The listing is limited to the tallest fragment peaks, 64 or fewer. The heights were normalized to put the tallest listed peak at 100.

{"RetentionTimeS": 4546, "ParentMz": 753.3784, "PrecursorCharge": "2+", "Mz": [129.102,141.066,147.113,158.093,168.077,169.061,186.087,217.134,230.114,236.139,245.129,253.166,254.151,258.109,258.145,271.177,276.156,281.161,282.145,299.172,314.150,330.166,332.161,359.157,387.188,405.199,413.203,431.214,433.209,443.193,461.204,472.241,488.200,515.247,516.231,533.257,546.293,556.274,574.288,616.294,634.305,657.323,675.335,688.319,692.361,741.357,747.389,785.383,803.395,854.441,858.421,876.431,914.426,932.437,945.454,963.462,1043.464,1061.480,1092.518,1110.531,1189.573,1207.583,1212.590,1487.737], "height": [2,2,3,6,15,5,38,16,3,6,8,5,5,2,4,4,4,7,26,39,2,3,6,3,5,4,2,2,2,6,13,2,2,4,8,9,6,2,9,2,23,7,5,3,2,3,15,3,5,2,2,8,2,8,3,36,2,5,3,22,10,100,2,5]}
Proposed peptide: QGIPFSELTQEEK, very strong
Modifications: none
Elemental formula: C66H104N16O24
Monoisotopic mass: 1504.7409 Da
Precursor mass error: +0.9 ppm
Bond coverage: 11 of 12
Fragment assignments: y10 (1207.58), b3 (299.17), b2 (186.09), y8 (963.46), b3-NH3 (282.15), y5 (634.31), y9 (1110.53), int. PF-CO (217.13), b2-H2O (168.08), y6 (747.39), int. PFSE (461.20), y10-H2O (1189.57), y4 (533.26), int. PFSEL (574.29), y7 (876.43), int. PF (245.13), y4-NH3 (516.23), b3-H2O (281.16), a2 (158.09), int. PFS (332.16), y3-H2O (387.19), b2-NH3 (169.06), int. PFSELT (675.34), y3 (405.20), a3 (271.18), y2 (276.16), y4-H2O (515.25), y2-H2O (258.15), int. TQ (230.11), y9-H2O (1092.52), y8-H2O (945.45), int. SEL (330.17), y1 (147.11), b7-H2O (741.36), int. TQE (359.16), int. SELT (431.21), int. PFS-H2O (314.15), y1-H2O (129.10), int. QE (258.11), int. ELTQ (472.24), y7-H2O (858.42), y5-H2O (616.29), b11-H2O (1212.59), int. TQEE (488.20), b8-H2O (854.44)

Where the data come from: Sample conditions: organism: Cuerna striata; material: spermatostyles (pooled from several males); extract: SDS-PAGE gel slice, in-gel tryptic digest; fraction: gel slice 2. Protein cleavage by trypsin. The mass spectrometer used for acquisition was Orbitrap Fusion Lumos.